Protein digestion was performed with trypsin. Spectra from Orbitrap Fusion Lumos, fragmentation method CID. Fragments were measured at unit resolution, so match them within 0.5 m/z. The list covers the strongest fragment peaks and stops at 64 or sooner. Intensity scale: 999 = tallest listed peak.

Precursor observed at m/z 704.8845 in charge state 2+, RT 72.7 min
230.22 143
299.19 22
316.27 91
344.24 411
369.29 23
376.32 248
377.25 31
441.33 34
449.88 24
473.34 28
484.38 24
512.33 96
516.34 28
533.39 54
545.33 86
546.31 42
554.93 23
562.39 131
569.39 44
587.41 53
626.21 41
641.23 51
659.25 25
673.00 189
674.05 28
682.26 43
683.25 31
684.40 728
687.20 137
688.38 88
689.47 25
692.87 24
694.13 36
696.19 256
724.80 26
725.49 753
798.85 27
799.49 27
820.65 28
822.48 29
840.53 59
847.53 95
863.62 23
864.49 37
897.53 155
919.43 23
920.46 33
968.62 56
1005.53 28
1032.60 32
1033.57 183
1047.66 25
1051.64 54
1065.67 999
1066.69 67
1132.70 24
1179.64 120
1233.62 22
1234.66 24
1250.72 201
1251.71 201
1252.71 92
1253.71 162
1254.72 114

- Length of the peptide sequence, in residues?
  Residue count: 8.

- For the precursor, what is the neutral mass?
  From (m/z − 1.00728) × 2 we get 1407.754 Da.

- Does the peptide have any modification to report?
  Yes, it carries a TMT 6/10/11-plex tag on the N-terminus and a TMT 6/10/11-plex tag on K8.

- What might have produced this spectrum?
    [TMT6plex]-NPAGDYWK[TMT6plex] 0.99

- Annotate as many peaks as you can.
  a1+ 316.27, b1+ 344.24, y1+ 376.32, y1+ isotope 377.25, b2+ 441.33, a3+ 484.38, b3+ 512.33, y7++ 533.39, y2-NH3+ 545.33, y2+ 562.39, b4+ 569.39, b5+ 684.40, precursor-H2O++ 696.19, y3+ 725.49, y4-H2O+ 822.48, y4+ 840.53, b6+ 847.53, y5+ 897.53, y6+ 968.62, a7+ 1005.53, b7+ 1033.57, y7-H2O+ 1047.66, y7+ 1065.67, y7+ isotope 1066.69

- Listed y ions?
  y1, y2, y3, y4, y5, y6 and y7.